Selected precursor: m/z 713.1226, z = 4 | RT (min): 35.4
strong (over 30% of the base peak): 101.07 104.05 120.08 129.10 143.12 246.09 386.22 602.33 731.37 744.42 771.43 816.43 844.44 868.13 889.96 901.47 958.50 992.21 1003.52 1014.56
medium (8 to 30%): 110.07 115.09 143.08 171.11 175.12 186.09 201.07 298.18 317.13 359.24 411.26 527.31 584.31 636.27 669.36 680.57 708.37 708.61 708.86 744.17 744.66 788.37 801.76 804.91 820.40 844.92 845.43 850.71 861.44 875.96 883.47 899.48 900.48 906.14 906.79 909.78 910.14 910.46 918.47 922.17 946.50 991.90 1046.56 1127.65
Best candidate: AVDEGKLDKERYLNFLNLENEIAR
Reliability: probable
Elemental formula: C125H201N35O41
Error: -3.7 ppm
Share of listed intensity explained: 36%
Bond coverage: 10 of 23
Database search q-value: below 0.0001
Organism: Akkermansia muciniphila
Neutral mass: 2848.461 Da
Stretches of unproven order: A1-V2, D3-R11, Y12-N14, N20-E21, I22-A23
What each peak is: 175.12 -> y1, 359.24 -> y3, 602.33 -> y5, 731.37 -> y6, 844.44 -> y7, 958.50 -> y8, 804.91 -> y13^2+, 171.11 -> b2, 816.43 -> b14^2+, 889.96 -> b15^2+, 946.50 -> b16^2+, 1003.52 -> b17^2+, 669.36 -> b17^3+, 584.31 -> y5-H2O, 143.12 -> a2, 708.61 -> precursor-H2O^4+, 708.86 -> precursor-NH3^4+, 120.08 -> immonium F
Likely interfering peptide: MNAQDELKIRDMEILFQPFHSRK/4 at m/z 712.37, with 246.09 -> b2, 317.13 -> b3, 527.31 -> y4, 771.43 -> y6, 899.48 -> y7, 1046.56 -> y8

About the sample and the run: In terms of species, the sample is from Akkermansia muciniphila ATCC BAA-835. Digest: trypsin. Tandem mass spectra were obtained on Orbitrap Exploris 480 by means of HCD fragmentation.